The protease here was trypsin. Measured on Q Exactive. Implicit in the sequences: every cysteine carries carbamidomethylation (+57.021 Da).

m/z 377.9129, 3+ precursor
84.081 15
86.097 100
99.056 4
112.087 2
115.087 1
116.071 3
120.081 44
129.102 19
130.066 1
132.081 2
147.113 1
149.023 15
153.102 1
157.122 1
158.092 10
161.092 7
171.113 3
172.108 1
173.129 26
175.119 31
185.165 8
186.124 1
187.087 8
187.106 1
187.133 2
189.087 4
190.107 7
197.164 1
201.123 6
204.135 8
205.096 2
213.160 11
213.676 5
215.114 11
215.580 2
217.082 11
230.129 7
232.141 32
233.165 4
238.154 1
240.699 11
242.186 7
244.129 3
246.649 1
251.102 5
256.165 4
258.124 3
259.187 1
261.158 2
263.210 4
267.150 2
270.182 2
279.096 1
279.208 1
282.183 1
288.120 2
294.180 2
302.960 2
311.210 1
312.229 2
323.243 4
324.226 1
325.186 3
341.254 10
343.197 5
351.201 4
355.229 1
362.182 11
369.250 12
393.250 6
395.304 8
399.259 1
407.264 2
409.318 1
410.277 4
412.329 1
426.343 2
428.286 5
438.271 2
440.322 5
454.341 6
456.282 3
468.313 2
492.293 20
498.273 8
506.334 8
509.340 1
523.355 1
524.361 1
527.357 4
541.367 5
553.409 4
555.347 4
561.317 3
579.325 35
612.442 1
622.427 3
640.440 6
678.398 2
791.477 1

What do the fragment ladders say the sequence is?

For the precursor at m/z 377.9129 in charge state 3+, the neutral mass is 1130.717 Da.

Series: y; read from: C-terminus; start: water plus a proton (19.018):
y1 175.119: +156.101 = R
y2 232.141: +57.022 = G
y4 492.293: +260.152 = perhaps F + L/I (order unknown)
y5 579.325: +87.032 = S
y6 678.398: +99.073 = V
y7 791.477: +113.079 = L/I
The whole peptide (MH+) lies 340.25 above the last y ion, matching a gap of unknown composition

The b series goes from the N-terminus, and its starting value is a proton (1.007):
b2 242.186: +241.179 = perhaps K + L/I (order unknown)
b3 341.254: +99.068 = V
b4 454.341: +113.087 = L/I
b5 553.409: +99.068 = V
b6 640.440: +87.031 = S

Result: [241.179]VLVS[260.152]GR, incomplete where a mass is shown. L = Leu or Ile.

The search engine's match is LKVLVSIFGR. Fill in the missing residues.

241.179 Da is LK, whose residues add up to 241.179.
260.152 Da is IF, whose residues add up to 260.152.
The whole peptide comes to 1130.718 Da, against 1130.717 measured.

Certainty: confident
Peak assignments:
m/z 84.081: Imm-K-NH3
m/z 86.097: Imm-L/I
m/z 112.087: Imm-R-NH3
m/z 120.081: Imm-F
m/z 158.092: y1-NH3+
m/z 173.129: internal-SI-CO
m/z 175.119: y1+
m/z 185.165: internal-VL-CO
m/z 187.106: internal-VS
m/z 190.107: y3++
m/z 201.123: internal-SI
m/z 205.096: internal-FG
m/z 213.160: internal-VL
m/z 215.114: y2-NH3+
m/z 232.141: y2+
m/z 233.165: internal-IF-CO
m/z 242.186: b2+
m/z 246.649: y4++
m/z 261.158: internal-IF
m/z 312.229: internal-VLV
m/z 323.243: b3-H2O+
m/z 324.226: b3-NH3+
m/z 341.254: b3+
m/z 362.182: y3-NH3+
m/z 399.259: internal-VLVS
m/z 426.343: a4+
m/z 440.322: internal-KVLV
m/z 454.341: b4+
m/z 492.293: y4+
m/z 553.409: b5+
m/z 561.317: y5-H2O+
m/z 579.325: y5+
m/z 612.442: a6+
m/z 622.427: b6-H2O+
m/z 640.440: b6+
m/z 678.398: y6+
m/z 791.477: y7+